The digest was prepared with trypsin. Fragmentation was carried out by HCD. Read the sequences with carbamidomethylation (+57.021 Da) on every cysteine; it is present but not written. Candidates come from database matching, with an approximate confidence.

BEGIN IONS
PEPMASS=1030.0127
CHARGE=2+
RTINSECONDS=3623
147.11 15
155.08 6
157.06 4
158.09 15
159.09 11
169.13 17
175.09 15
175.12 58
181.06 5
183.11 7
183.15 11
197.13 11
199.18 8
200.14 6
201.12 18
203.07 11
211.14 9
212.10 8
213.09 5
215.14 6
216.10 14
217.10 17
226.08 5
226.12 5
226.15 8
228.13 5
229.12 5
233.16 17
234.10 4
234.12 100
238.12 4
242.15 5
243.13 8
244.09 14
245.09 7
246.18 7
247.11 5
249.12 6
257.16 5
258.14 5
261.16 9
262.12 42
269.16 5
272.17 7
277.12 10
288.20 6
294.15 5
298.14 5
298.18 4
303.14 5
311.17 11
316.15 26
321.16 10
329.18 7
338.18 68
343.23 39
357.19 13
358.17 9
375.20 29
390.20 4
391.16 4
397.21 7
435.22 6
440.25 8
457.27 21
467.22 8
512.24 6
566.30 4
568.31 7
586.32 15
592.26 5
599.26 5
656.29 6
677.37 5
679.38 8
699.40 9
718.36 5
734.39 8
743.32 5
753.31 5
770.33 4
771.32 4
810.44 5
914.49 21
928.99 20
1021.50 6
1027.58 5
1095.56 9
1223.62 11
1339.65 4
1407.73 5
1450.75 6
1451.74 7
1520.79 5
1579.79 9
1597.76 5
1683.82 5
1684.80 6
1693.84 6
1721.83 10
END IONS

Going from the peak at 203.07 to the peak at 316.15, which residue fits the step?
The difference is 113.08, which corresponds to leucine or isoleucine (L/I), residue mass 113.08.

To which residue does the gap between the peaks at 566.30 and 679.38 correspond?
A difference of 113.08 is observed; it matches leucine or isoleucine (L/I), residue mass 113.08.

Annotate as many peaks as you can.
175.12: y1+ +R, 338.18: y2+ +Y, 467.22: y3+ +E, 566.30: y4+ +V, 679.38: y5+ +L, 677.37: y10++, 734.39: y11++ +N, 928.99: y14++ +LFE, 203.07: b2+ +SD, 316.15: b3+ +L, 592.26: b5+ +FE, 1721.83: b14+, 158.09: y1-NH3+, 321.16: y2-NH3+, 1095.56: y8-NH3+, 1223.62: y9-NH3+, 1450.75: y11-NH3+, 1579.79: y12-NH3+, 298.14: b3-H2O+, 1693.84: a14+, 1021.50: precursor-NH3++, 390.20: int LFE, 391.16: int FEN, 1451.74: y11-NH3+ isotope

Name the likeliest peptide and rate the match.
SDLFENLQNYRLVEYR
Confidence in the match: near certain, 99%
Runners-up: none found

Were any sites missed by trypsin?
Cleavage did not occur after R11; the total is 1.

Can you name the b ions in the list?
b2, b3, b5 and b14.